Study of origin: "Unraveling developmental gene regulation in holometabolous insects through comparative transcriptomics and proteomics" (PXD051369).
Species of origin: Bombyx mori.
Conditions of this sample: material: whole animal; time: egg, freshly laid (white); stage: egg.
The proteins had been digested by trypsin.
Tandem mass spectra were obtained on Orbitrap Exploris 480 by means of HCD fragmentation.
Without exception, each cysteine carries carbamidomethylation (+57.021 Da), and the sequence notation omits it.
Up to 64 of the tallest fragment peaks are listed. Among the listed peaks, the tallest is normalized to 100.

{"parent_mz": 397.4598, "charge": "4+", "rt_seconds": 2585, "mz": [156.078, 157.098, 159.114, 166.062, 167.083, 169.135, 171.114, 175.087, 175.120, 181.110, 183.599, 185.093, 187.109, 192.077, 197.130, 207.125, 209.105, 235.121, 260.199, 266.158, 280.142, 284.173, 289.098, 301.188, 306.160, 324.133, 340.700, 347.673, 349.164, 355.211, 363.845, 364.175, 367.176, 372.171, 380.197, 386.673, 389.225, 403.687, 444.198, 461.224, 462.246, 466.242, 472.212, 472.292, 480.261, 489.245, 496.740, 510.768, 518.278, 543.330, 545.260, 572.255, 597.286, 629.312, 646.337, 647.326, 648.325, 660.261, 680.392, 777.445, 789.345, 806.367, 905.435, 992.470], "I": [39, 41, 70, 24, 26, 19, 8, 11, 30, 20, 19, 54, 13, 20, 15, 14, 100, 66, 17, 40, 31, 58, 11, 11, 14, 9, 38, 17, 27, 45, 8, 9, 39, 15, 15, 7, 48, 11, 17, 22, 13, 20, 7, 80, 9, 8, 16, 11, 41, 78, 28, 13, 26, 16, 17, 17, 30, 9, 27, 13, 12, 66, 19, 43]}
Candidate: AHASLSGADPHAPLSR
ID confidence: 0.99
Monoisotopic mass: 1585.7961 Da
Error: +8.8 ppm
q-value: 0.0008
Observed mass: 1585.810 Da
Ion assignments:
m/z 175.087: b4-H2O++
m/z 175.120: y1
m/z 181.110: a2
m/z 209.105: b2
m/z 280.142: b3
m/z 306.160: PHA internal
m/z 340.700: y6++
m/z 349.164: b4-H2O
m/z 367.176: b4
m/z 389.225: y7++
m/z 462.246: b5-H2O
m/z 472.292: y4
m/z 480.261: b5
m/z 510.768: y10++
m/z 543.330: y5
m/z 680.392: y6
m/z 777.445: y7
Further peaks fit a co-eluting peptide: VPSVCQYAHK, 3+, precursor 396.87. Ions: b2 197.130, y2 284.173, y3 355.211, y4 518.278, y5 646.337, y6 806.367, y7 905.435, y8 992.470